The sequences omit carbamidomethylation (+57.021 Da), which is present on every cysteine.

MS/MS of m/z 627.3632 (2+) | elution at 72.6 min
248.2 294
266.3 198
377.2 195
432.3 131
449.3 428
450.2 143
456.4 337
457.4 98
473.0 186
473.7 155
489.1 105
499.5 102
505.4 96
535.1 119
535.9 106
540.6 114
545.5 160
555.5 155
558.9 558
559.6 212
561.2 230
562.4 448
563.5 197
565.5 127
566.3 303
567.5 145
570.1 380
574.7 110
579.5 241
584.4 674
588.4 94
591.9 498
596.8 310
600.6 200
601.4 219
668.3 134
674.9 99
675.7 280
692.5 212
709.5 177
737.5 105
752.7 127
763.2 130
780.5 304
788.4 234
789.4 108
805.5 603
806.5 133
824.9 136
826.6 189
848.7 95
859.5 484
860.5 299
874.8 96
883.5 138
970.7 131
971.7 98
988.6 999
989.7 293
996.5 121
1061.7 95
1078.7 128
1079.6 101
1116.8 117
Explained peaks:
248.2 → y2 or b2-H2O
266.3 → b2
377.2 → b3-H2O
449.3 → y4
450.2 → y4 iso1
558.9 → y10(2+)
562.4 → y5
563.5 → y5 iso1
579.5 → b5
692.5 → b6
805.5 → b7
806.5 → b7 iso1
859.5 → y8
860.5 → y8 iso1
970.7 → y9-H2O
971.7 → y9-H2O iso1
988.6 → y9
989.7 → y9 iso1
1116.8 → y10
Interpretation: HKEALIISNTK (prob. 90%)
Calculated mass: 1252.7139 Da | Precursor mass error: -1.7 ppm | Explained intensity: 43% | Backbone bonds with an ion: 6 of 10 | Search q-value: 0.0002 | Measured neutral mass: 1252.712 Da

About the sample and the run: The sample was sourced from Homo sapiens. Sample conditions: material: testis decellularized extracellular matrix; clinical group: idiopathic non-obstructive azoospermia; extract: urea/thiourea/CHAPS/Zwittergent solubilized ECM proteins, tryptic FASP digest. The proteins were cleaved with trypsin. Mass spectrometer used: LTQ Orbitrap. MS2 resolution: low (0.5 m/z tolerance).